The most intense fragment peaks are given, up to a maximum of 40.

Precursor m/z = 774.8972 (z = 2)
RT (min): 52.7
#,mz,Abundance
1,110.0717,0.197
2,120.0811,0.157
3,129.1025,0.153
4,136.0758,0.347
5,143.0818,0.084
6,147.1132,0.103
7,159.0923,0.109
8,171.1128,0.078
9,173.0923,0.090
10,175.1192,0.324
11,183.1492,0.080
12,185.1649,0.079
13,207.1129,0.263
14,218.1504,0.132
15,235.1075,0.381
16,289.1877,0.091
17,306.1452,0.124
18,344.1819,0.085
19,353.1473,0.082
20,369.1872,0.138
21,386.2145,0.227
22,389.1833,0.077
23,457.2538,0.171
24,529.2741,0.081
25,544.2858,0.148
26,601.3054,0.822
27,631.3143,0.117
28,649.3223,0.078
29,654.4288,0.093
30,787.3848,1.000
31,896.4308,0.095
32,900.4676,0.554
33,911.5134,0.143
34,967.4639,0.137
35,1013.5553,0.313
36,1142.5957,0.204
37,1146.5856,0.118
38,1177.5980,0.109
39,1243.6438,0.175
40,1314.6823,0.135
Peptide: YAATELLWGSAPNR, 99%
Modified residues: none
Formula: C70H105N19O21
Calculated mass: 1547.7732 Da
Protein match: Methyltransferase (FRAAL2901, Q0RLQ9)
Protein positions: 10-23
Taxon: Frankia alni
Precursor neutral mass: 1547.780 Da
Residues the ladder does not order: Y1-A2, P12-N13
Assigned peaks:
y1 175.12
y3 386.21
y4 457.25
y5 544.29
y6 601.31
y7 787.38
y8 900.47
y9 1013.56
y10 1142.60
y11 1243.64
y12 1314.68
b2 235.11
b3 306.15
b6 649.32
y3-NH3 369.19
b4-H2O 389.18
b6-H2O 631.31
a2 207.11
AA internal 143.08
AT internal 173.09
TEL internal 344.18
imm Y 136.08
imm W 159.09

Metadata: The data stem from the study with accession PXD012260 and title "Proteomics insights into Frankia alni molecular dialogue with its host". Sample from Frankia alni ACN14a. Conditions of this sample: strain: ACN14a. Protease: trypsin. Analysis was carried out on Q Exactive.